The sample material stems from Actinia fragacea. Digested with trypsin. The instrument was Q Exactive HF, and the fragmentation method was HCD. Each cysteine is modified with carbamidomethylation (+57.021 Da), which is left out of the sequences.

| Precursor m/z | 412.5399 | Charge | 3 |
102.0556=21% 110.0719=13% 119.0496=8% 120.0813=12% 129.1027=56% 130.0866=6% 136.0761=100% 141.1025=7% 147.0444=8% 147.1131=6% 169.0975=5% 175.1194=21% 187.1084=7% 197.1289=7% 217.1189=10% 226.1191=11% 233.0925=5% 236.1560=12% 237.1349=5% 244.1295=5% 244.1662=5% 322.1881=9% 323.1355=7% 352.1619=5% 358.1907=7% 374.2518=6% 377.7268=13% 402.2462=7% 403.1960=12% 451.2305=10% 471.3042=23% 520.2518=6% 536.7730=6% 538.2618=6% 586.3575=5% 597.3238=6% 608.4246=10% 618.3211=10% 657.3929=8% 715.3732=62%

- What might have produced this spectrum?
  - YNDKPSENIR (high)

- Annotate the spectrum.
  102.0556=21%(imm. E) 110.0719=13%(?) 119.0496=8%(?) 120.0813=12%(?) 129.1027=56%(?) 130.0866=6%(?) 136.0761=100%(imm. Y) 141.1025=7%(?) 147.0444=8%(?) 147.1131=6%(?) 169.0975=5%(?) 175.1194=21%(y1) 187.1084=7%(?) 197.1289=7%(?) 217.1189=10%(?) 226.1191=11%(?) 233.0925=5%(?) 236.1560=12%(?) 237.1349=5%(?) 244.1295=5%(?) 244.1662=5%(?) 322.1881=9%(?) 323.1355=7%(?) 352.1619=5%(?) 358.1907=7%(y6²⁺) 374.2518=6%(?) 377.7268=13%(?) 402.2462=7%(y3) 403.1960=12%(?) 451.2305=10%(?) 471.3042=23%(?) 520.2518=6%(?) 536.7730=6%(y9²⁺) 538.2618=6%(?) 586.3575=5%(?) 597.3238=6%(?) 608.4246=10%(?) 618.3211=10%(y5) 657.3929=8%(?) 715.3732=62%(y6)

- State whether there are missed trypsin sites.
  There are none.

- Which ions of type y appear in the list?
  y1, y3, y5, y6 and y9.

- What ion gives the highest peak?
  Identity of m/z 136.0761: imm. Y - the immonium ion of tyrosine.

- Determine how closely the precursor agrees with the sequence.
  The calculated m/z is 412.5387, so the error is +3.0 ppm.